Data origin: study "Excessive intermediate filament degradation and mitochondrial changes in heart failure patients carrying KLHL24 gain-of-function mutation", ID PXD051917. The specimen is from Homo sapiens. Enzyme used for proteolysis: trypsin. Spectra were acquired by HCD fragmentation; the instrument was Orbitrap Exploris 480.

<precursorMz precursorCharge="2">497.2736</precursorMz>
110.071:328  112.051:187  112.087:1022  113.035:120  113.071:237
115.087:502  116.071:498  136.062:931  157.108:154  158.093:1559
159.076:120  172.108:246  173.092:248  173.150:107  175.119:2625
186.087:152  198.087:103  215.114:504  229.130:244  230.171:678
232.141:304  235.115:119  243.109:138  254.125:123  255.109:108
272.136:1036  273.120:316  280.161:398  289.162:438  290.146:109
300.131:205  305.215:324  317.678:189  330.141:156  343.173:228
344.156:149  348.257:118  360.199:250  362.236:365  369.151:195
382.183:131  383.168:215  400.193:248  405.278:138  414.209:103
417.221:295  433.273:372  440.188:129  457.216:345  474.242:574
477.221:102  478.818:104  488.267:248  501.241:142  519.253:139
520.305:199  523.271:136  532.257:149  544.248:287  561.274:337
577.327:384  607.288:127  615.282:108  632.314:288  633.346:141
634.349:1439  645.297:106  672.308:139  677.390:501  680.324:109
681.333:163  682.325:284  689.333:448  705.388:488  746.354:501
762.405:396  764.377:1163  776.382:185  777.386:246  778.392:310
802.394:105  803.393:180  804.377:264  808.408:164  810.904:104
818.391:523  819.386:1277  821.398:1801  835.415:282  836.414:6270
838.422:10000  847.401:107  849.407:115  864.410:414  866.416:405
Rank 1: (+304.21)-GASGGAGGR
P(correct): 0.99
Runners-up: none
Monoisotopic mass: 992.5324 Da; Mass error: +0.3 ppm; Share of listed intensity explained: 32%; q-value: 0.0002; From protein: TSC22 domain family protein 4 (TSC22D4, Q9Y3Q8); Protein positions: 114-122; Taxon: Homo sapiens
Ions assigned: [(112.09, "imm. R-NH3"), (157.11, "y1-H2O"), (158.09, "y1-NH3"), (175.12, "y1"), (186.09, "GGA internal"), (215.11, "y2-NH3"), (232.14, "y2"), (243.11, "GGAG internal"), (272.14, "y3-NH3"), (273.12, "ASGG internal"), (289.16, "y3"), (305.22, "intact tag"), (343.17, "y4-NH3"), (360.20, "y4"), (362.24, "b1"), (400.19, "y5-NH3"), (405.28, "a2"), (417.22, "y5"), (433.27, "b2"), (457.22, "y6-NH3"), (474.24, "y6"), (488.27, "precursor-H2O 2+"), (520.31, "b3"), (544.25, "y7-NH3"), (561.27, "y7"), (577.33, "b4"), (615.28, "y8-NH3"), (632.31, "y8"), (634.35, "b5"), (677.39, "a6"), (705.39, "b6"), (762.41, "b7")]